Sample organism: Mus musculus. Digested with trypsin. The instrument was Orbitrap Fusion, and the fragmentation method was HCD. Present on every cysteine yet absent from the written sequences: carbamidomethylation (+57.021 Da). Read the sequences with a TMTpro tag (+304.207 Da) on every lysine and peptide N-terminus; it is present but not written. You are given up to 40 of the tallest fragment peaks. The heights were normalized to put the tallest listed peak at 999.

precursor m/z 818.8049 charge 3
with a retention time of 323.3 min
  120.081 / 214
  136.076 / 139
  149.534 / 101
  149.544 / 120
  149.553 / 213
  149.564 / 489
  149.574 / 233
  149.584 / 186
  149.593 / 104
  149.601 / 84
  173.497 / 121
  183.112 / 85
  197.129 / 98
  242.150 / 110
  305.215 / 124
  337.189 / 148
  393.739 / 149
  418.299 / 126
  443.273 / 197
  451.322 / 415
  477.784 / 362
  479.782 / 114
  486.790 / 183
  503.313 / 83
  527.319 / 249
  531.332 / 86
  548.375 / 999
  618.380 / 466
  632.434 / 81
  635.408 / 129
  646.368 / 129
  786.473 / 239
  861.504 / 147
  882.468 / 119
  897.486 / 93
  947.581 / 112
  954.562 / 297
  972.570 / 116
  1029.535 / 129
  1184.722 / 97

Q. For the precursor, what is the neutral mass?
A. Subtract 1.00728 from the m/z and multiply the result by 3: 2453.393 Da.

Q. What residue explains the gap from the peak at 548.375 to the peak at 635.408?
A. The step is 87.033; serine (S) has residue mass 87.032 and matches it.

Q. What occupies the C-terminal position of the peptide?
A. Lysine [K].

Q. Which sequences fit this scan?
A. ELAPAVSVLQLFCSSPK
Estimated probability: 0.98

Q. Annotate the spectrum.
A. 120.081 F immonium, 242.150 int. LQ, 305.215 tag ion, 451.322 y1, 548.375 y2, 618.380 b3, 635.408 y3, 786.473 b5, 882.468 y5, 954.562 b7-H2O, 972.570 b7, 1029.535 y6, 1184.722 b9

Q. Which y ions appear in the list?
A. y1, y2, y3, y5 and y6.

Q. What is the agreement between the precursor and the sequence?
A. The calculated m/z equals 818.8022; accordingly, the error equals +3.2 ppm.